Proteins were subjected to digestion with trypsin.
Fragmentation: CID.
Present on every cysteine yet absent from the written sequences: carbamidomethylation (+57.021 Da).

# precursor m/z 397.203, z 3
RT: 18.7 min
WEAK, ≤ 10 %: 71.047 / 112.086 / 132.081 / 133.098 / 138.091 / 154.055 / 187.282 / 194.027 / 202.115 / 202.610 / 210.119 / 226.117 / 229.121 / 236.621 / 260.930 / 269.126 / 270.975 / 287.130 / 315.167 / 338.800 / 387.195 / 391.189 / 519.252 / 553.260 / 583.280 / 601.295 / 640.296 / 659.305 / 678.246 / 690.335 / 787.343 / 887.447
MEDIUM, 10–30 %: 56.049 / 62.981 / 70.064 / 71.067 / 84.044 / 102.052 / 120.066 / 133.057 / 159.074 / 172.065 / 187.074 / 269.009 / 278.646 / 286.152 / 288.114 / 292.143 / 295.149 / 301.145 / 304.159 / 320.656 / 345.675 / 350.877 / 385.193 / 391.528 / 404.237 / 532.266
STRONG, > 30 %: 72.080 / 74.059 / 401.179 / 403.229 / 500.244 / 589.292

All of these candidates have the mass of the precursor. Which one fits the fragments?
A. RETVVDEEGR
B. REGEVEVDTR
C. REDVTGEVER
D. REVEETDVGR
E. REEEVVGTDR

Answer C: REDVTGEVER. Ion matches (b and y): 2 for A, 2 for B, 14 for C, 1 for D and 2 for E.

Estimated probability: 90%
Fragment annotation: 72.080 -> imm(V) | 74.059 -> imm(T) | 84.044 -> imm(E-H2O) | 112.086 -> imm(R-NH3) | 159.074 -> int(TG) | 202.115 -> y3^2 | 269.126 -> b2-NH3 | 286.152 -> b2 | 287.130 -> y2-NH3 | 292.143 -> b5-H2O^2 | 295.149 -> y5^2 | 301.145 -> b5^2 | 304.159 -> y2 | 320.656 -> b6-H2O^2 | 345.675 -> y6^2 | 391.189 -> precursor-H2O^3 | 391.528 -> precursor-NH3^3 | 401.179 -> b3 | 403.229 -> y3 | 500.244 -> b4 | 532.266 -> y4 | 583.280 -> b5-H2O | 589.292 -> y5 | 601.295 -> b5 | 640.296 -> b6-H2O | 690.335 -> y6 | 787.343 -> b7